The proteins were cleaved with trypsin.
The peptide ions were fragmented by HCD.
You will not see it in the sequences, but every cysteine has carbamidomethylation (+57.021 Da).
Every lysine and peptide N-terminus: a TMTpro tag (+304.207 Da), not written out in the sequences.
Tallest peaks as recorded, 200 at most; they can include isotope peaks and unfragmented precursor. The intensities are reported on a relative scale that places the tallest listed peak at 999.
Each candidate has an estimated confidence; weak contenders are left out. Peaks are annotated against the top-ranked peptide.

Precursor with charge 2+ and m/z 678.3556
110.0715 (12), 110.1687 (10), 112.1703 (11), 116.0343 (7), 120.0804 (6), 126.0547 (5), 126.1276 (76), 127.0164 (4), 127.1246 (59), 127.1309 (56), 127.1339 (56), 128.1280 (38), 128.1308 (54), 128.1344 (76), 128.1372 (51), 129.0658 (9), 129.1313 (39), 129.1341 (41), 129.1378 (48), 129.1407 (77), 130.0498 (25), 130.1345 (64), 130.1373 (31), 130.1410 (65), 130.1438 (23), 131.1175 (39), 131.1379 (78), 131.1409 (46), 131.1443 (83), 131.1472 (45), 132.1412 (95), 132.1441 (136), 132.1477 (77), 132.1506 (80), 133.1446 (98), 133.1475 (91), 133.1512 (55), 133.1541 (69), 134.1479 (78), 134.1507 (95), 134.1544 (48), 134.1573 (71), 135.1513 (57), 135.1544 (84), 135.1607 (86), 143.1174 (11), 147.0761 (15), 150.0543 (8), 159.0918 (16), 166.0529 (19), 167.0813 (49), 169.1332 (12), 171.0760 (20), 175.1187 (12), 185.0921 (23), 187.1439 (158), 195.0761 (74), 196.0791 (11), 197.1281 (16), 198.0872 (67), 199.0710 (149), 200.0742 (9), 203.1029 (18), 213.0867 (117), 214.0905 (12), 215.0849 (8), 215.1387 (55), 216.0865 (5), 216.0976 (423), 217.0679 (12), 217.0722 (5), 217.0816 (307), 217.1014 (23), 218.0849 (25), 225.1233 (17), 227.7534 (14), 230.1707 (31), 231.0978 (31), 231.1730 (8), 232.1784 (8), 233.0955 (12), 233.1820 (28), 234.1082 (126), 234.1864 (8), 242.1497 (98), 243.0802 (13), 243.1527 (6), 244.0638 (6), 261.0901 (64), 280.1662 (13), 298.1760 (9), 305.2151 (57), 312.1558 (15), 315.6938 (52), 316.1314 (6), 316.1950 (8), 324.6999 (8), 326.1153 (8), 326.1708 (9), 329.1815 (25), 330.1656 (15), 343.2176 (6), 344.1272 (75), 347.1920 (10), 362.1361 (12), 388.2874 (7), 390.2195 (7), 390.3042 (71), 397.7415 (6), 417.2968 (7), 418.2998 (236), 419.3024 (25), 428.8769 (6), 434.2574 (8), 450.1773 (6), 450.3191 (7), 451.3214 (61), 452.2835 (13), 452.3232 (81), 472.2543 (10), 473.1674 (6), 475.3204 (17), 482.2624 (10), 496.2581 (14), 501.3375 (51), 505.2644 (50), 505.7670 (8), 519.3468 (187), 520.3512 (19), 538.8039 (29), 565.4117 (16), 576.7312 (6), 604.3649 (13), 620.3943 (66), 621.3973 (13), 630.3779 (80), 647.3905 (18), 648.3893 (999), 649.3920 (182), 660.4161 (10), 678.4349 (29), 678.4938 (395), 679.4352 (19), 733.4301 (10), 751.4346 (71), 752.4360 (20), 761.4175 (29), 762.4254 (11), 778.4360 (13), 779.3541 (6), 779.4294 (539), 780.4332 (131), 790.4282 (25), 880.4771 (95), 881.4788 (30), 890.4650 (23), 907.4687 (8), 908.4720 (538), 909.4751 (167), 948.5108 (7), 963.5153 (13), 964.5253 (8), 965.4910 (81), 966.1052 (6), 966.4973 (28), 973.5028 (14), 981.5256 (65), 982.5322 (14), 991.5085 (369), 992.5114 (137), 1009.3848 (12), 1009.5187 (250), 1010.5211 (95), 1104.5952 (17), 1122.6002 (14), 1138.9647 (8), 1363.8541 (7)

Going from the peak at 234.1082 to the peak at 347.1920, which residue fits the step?
Peak-to-peak difference 113.0838; matches leucine or isoleucine (L/I), residue mass 113.0841.

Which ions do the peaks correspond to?
- y2 +QS, 234.1082
- y3 +L, 347.1920
- b1 +L, 418.2998
- b2 +T, 519.3468
- b3 +E, 648.3893
- b4 +M, 779.4294
- b5 +E, 908.4720
- b6 +T, 1009.5187
- b7 +L, 1122.6002
- y2-H2O, 216.0976
- y2-NH3, 217.0816
- y3-H2O, 329.1815
- y3-NH3, 330.1656
- b2-H2O, 501.3375
- b3-H2O, 630.3779
- b4-H2O, 761.4175
- b5-H2O, 890.4650
- b6-H2O, 991.5085
- b7-H2O, 1104.5952
- a1, 390.3042
- a3, 620.3943
- a4, 751.4346
- a5, 880.4771
- a6, 981.5256
- TL-CO internal, 187.1439
- TL-H2O internal, 197.1281
- TE-CO internal, 203.1029
- TE-H2O internal, 213.0867
- TL internal, 215.1387
- TE internal, 231.0978
- EM-CO internal, 233.0955
- LQ internal, 242.1497
- EM-H2O internal, 243.0802
- EM internal, 261.0901
- TEM-H2O internal, 344.1272
- TEM internal, 362.1361
- tag ion, 305.2151
- tag reporter, 126.1276
- tag reporter, 127.1246
- tag reporter, 127.1309
- tag reporter, 127.1339
- tag reporter, 128.1280
- tag reporter, 128.1308
- tag reporter, 128.1344
- tag reporter, 128.1372
- tag reporter, 129.1313
- tag reporter, 129.1341
- tag reporter, 129.1378
- tag reporter, 129.1407
- tag reporter, 130.1345
- tag reporter, 130.1373
- tag reporter, 130.1410
- tag reporter, 130.1438
- tag reporter, 131.1379
- tag reporter, 131.1409
- tag reporter, 131.1443
- tag reporter, 131.1472
- tag reporter, 132.1412
- tag reporter, 132.1441
- tag reporter, 132.1477
- tag reporter, 132.1506
- tag reporter, 133.1446
- tag reporter, 133.1475
- tag reporter, 133.1512
- tag reporter, 133.1541
- tag reporter, 134.1479
- tag reporter, 134.1507
- tag reporter, 134.1544
- tag reporter, 134.1573
- tag reporter, 135.1513
- tag reporter, 135.1544
- tag reporter, 135.1607
- TE-H2O internal M+1, 214.0905
- y2-NH3 M+1, 218.0849
- LQ internal M+1, 243.1527
- b1 M+1, 419.3024
- b2 M+1, 520.3512
- a3 M+1, 621.3973
- b3 M+1, 649.3920
- a4 M+1, 752.4360
- b4-H2O M+1, 762.4254
- b4 M+1, 780.4332
- a5 M+1, 881.4788
- b5 M+1, 909.4751
- a6 M+1, 982.5322
- b6-H2O M+1, 992.5114
- b6 M+1, 1010.5211

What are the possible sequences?
LTEMETLQS [99%]

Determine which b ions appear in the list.
b1, b2, b3, b4, b5, b6 and b7.

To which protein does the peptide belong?
Myosin-9 (MYH9, P35579), residues 868 to 876.

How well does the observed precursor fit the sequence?
Error in ppm: -0.6 (calculated m/z 678.3560).